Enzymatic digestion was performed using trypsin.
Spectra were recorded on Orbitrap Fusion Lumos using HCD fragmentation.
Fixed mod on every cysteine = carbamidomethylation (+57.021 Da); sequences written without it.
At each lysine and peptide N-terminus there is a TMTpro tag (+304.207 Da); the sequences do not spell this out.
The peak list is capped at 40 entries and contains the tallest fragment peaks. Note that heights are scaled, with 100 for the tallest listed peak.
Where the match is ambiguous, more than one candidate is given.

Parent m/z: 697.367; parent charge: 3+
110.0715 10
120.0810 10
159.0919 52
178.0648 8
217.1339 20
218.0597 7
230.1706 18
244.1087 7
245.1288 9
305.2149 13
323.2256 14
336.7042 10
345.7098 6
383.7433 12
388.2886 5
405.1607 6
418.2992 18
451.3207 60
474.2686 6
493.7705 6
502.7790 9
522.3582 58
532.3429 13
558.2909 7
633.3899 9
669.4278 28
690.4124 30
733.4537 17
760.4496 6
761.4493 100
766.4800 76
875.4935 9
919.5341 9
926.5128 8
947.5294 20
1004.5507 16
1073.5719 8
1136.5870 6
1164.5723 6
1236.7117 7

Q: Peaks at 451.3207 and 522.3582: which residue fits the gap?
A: Gap 71.0375: alanine (A), residue mass 71.0371.

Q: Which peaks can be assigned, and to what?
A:
451.3207	y1+ +K
522.3582	y2+ +A
669.4278	y3+ +F
766.4800	y4+ +P
383.7433	y4++
926.5128	y5+ +C
418.2992	b1+ +L
532.3429	b2+ +N
633.3899	b3+ +T
690.4124	b4+ +G
761.4493	b5+ +A
947.5294	b6+ +W
1004.5507	b7+ +G
1164.5723	b8+ +C
733.4537	a5+
919.5341	a6+
1136.5870	a8+
217.1339	int. PF-CO
218.0597	int. GC
244.1087	int. WG
245.1288	int. PF
405.1607	int. CPF
120.0810	immonium F
159.0919	immonium W
305.2149	intact tag

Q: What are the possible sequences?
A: LNTGAWGCCPFAK (prob. 99%)